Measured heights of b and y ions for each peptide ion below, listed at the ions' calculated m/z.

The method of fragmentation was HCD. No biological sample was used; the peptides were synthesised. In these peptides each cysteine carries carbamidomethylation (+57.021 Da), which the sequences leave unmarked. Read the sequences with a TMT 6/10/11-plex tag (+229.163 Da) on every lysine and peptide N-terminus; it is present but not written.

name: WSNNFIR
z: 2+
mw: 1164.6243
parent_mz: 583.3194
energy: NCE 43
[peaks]
[175.119, 1000] <y1+>;
[288.203, 90] <y2+>;
[416.250, 230] <b1+>;
[435.271, 80] <y3+>;
[503.282, 130] <b2+>;
[549.314, 50] <y4+>;
[617.324, 330] <b3+>;
[663.357, 40] <y5+>;
[731.367, 560] <b4+>;
[750.389, 160] <y6+>;
[878.436, 120] <b5+>
//

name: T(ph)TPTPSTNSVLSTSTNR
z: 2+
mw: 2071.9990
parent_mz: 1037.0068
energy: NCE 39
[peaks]
[175.119, 580] <y1+>;
[289.162, 100] <y2+>;
[390.210, 150] <y3+>;
[411.184, 640] <b1+>;
[477.242, 230] <y4+>;
[512.232, 120] <b2+>;
[578.289, 180] <y5+>;
[665.321, 310] <y6+>;
[682.344, 240] <y13++>;
[710.332, 90] <b4+>;
[778.405, 390] <y7+>;
[877.474, 210] <y8+>;
[964.506, 230] <y9+>;
[1078.549, 240] <y10+>;
[1179.596, 170] <y11+>;
[1266.628, 200] <y12+>;
[1363.681, 1000] <y13+>;
[1561.782, 920] <y15+>;
[1662.829, 180] <y16+>
//

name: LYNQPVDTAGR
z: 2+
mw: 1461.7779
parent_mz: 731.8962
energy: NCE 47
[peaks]
[175.119, 500] <y1+>;
[232.140, 130] <y2+>;
[303.178, 150] <y3+>;
[343.254, 760] <b1+>;
[404.225, 1000] <y4+>;
[506.318, 390] <b2+>;
[519.252, 90] <y5+>;
[618.321, 20] <y6+>;
[620.361, 400] <b3+>;
[715.373, 140] <y7+>;
[748.419, 250] <b4+>;
[843.432, 20] <y8+>;
[845.472, 10] <b5+>;
[957.475, 30] <y9+>;
[1059.567, 20] <b7+>;
[1120.538, 30] <y10+>
//

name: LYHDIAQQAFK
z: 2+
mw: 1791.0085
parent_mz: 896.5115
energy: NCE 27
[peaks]
[343.254, 650] <b1+>;
[376.276, 610] <y1+>;
[506.318, 660] <b2+>;
[523.344, 380] <y2+>;
[594.381, 320] <y3+>;
[599.825, 60] <b8++>;
[635.343, 50] <b9++>;
[643.377, 370] <b3+>;
[643.856, 130] <y9++>;
[722.440, 250] <y4+>;
[725.388, 270] <y10++>;
[758.403, 1000] <b4+>;
[850.498, 250] <y5+>;
[871.488, 380] <b5+>;
[921.536, 490] <y6+>;
[942.525, 230] <b6+>;
[1034.620, 530] <y7+>;
[1070.583, 190] <b7+>;
[1149.646, 360] <y8+>;
[1198.642, 150] <b8+>;
[1269.679, 130] <b9+>;
[1286.705, 320] <y9+>;
[1416.747, 120] <b10+>;
[1449.769, 180] <y10+>
//

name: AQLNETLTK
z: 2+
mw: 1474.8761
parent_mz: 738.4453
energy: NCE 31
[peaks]
[301.207, 860] <b1+>;
[376.276, 710] <y1+>;
[429.266, 1000] <b2+>;
[477.323, 650] <y2+>;
[542.350, 670] <b3+>;
[590.407, 410] <y3+>;
[656.393, 420] <b4+>;
[691.455, 850] <y4+>;
[785.435, 690] <b5+>;
[820.498, 350] <y5+>;
[886.483, 430] <b6+>;
[934.541, 860] <y6+>;
[999.567, 450] <b7+>;
[1047.625, 600] <y7+>;
[1100.615, 360] <b8+>;
[1175.683, 560] <y8+>
//

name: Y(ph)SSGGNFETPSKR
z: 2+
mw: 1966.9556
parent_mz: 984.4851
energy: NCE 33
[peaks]
[175.119, 640] <y1+>;
[473.200, 470] <b1+>;
[560.232, 190] <b2+>;
[647.264, 180] <b3+>;
[704.285, 150] <b4+>;
[716.462, 1000] <y4+>;
[748.389, 220] <y12++>;
[761.307, 170] <b5+>;
[817.509, 930] <y5+>;
[875.350, 250] <b6+>;
[897.429, 420] <b12++>;
[946.552, 280] <y6+>;
[1022.418, 270] <b7+>;
[1093.620, 180] <y7+>;
[1151.461, 510] <b8+>;
[1321.706, 200] <y10+>;
[1408.738, 140] <y11+>;
[1495.770, 290] <y12+>;
[1793.851, 290] <b12+>
//

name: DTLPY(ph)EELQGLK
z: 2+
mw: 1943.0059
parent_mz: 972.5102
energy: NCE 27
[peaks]
[345.197, 310] <b1+>;
[376.276, 310] <y1+>;
[446.245, 300] <b2+>;
[489.360, 50] <y2+>;
[546.381, 210] <y3+>;
[559.329, 1000] <b3+>;
[656.382, 20] <b4+>;
[674.440, 80] <y4+>;
[693.349, 40] <y9++>;
[787.524, 70] <y5+>;
[899.411, 20] <b5+>;
[916.567, 40] <y6+>;
[1028.454, 40] <b6+>;
[1045.609, 30] <y7+>;
[1157.496, 40] <b7+>;
[1270.581, 30] <b8+>;
[1385.692, 350] <y9+>;
[1398.639, 50] <b9+>;
[1498.776, 40] <y10+>;
[1568.745, 50] <b11+>;
[1599.823, 50] <y11+>
//

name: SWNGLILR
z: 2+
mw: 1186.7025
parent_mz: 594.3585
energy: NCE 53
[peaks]
[175.119, 1000] <y1+>;
[288.203, 130] <y2+>;
[317.202, 550] <b1+>;
[401.287, 30] <y3+>;
[503.282, 150] <b2+>;
[514.371, 10] <y4+>;
[571.393, 20] <y5+>;
[617.324, 300] <b3+>;
[674.346, 390] <b4+>;
[685.436, 20] <y6+>;
[787.430, 40] <b5+>
//

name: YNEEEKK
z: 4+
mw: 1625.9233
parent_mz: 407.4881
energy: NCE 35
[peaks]
[331.211, 300] <y4+++>;
[367.270, 660] <y2++>;
[376.276, 760] <y1+>;
[431.792, 1000] <y3++>;
[496.313, 680] <y4++>;
[507.276, 480] <b2+>;
[560.834, 270] <y5++>;
[636.319, 100] <b3+>
//

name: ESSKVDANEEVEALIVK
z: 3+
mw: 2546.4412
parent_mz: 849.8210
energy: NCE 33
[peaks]
[359.213, 80] <b1+>;
[376.276, 470] <y1+>;
[445.771, 50] <b4++>;
[446.245, 10] <b2+>;
[475.344, 580] <y2+>;
[495.305, 80] <b5++>;
[552.819, 1000] <b6++>;
[588.337, 50] <b7++>;
[588.428, 460] <y3+>;
[645.359, 180] <b8++>;
[701.512, 270] <y4+>;
[709.880, 340] <b9++>;
[772.549, 270] <y5+>;
[774.401, 920] <b10++>;
[823.935, 450] <b11++>;
[888.457, 740] <b12++>;
[890.535, 20] <b4+>;
[901.592, 280] <y6+>;
[923.975, 720] <b13++>;
[980.517, 310] <b14++>;
[989.603, 10] <b5+>;
[1000.660, 120] <y7+>;
[1037.059, 120] <b15++>;
[1086.594, 30] <b16++>;
[1095.125, 40] <y16++>;
[1104.630, 60] <b6+>;
[1129.703, 70] <y8+>;
[1175.667, 10] <b7+>;
[1258.746, 20] <y9+>;
[1289.710, 10] <b8+>;
[1372.788, 10] <y10+>;
[1418.753, 30] <b9+>;
[1443.826, 90] <y11+>;
[1547.795, 20] <b10+>
//

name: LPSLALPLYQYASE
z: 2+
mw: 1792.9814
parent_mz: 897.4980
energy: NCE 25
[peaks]
[148.060, 20] <y1+>;
[235.092, 90] <y2+>;
[306.130, 20] <y3+>;
[343.254, 80] <b1+>;
[469.193, 80] <y4+>;
[527.339, 10] <b3+>;
[597.251, 50] <y5+>;
[640.423, 40] <b4+>;
[711.460, 180] <b5+>;
[760.315, 20] <y6+>;
[824.544, 1000] <b6+>;
[970.452, 170] <y8+>;
[1034.681, 240] <b8+>;
[1083.536, 30] <y9+>;
[1197.745, 180] <b9+>;
[1325.803, 160] <b10+>;
[1451.742, 10] <y13+>;
[1488.866, 30] <b11+>
//